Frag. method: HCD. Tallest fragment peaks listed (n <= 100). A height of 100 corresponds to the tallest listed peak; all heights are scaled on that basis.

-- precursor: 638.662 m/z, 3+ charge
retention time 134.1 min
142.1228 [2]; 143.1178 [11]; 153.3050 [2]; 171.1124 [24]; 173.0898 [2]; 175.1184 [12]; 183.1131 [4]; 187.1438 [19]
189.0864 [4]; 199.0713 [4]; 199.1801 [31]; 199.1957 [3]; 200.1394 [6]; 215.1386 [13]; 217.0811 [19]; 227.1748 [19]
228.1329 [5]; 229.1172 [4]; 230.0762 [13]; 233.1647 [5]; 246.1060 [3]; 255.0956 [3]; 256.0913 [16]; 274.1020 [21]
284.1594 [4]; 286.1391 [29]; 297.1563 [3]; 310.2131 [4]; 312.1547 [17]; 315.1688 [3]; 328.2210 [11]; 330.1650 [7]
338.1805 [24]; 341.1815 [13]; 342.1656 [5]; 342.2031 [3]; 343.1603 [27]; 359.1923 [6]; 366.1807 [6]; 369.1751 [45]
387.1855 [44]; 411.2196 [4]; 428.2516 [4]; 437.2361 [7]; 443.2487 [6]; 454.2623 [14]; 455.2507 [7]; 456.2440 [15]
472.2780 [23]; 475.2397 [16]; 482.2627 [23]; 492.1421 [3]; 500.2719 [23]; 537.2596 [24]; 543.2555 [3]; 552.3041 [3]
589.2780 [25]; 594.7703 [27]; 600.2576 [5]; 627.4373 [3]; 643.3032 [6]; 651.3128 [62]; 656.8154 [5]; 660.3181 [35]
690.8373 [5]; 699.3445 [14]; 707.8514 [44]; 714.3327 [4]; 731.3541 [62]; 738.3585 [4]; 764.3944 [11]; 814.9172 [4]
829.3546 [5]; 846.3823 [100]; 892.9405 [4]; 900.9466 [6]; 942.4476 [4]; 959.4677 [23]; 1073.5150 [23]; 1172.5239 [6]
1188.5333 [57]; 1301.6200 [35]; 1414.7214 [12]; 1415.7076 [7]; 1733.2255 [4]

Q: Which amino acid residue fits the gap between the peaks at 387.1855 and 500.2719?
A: A gap of 113.0864 fits leucine or isoleucine (L/I), residue mass 113.0841.

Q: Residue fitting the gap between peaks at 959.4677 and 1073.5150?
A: Gap of 114.0473 observed, consistent with residue mass 114.0429 for asparagine (N).

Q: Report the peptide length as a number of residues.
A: 17 residues long.

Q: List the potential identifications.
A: LGDTIILDNLDAANHYR (99%)

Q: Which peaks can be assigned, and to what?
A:
- 175.1184: y1
- 338.1805: y2
- 475.2397: y3
- 589.2780: y4
- 660.3181: y5
- 731.3541: y6
- 366.1807: y6^2
- 846.3823: y7
- 959.4677: y8
- 1073.5150: y9
- 537.2596: y9^2
- 1188.5333: y10
- 594.7703: y10^2
- 1301.6200: y11
- 651.3128: y11^2
- 707.8514: y12^2
- 764.3944: y13^2
- 814.9172: y14^2
- 900.9466: y16^2
- 171.1124: b2
- 286.1391: b3
- 387.1855: b4
- 500.2719: b5
- 714.3327: y6-NH3
- 829.3546: y7-NH3
- 942.4476: y8-NH3
- 699.3445: y12-NH3^2
- 369.1751: b4-H2O
- 482.2627: b5-H2O
- 143.1178: a2
- 359.1923: a4
- 472.2780: a5
- 187.1438: int(TI-CO)
- 189.0864: int(DT-CO)
- 199.0713: int(DT-H2O)
- 199.1801: int(II-CO)
- 200.1394: int(NL-CO)
- 215.1386: int(TI)
- 217.0811: int(DT)
- 227.1748: int(II)
- 228.1329: int(NL)
- 229.1172: int(LD)
- 230.0762: int(DN)
- 256.0913: int(GDT-H2O)
- 274.1020: int(GDT)
- 310.2131: int(TII-H2O)
- 312.1547: int(DTI-H2O)
- 328.2210: int(TII)
- 330.1650: int(DTI)
- 342.2031: int(ILD)
- 343.1603: int(LDN)
- 443.2487: int(DTII)
- 456.2440: int(ILDN)

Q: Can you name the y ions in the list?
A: y1, y2, y3, y4, y5, y6, y7, y8, y9, y10, y11, y12, y13, y14 and y16.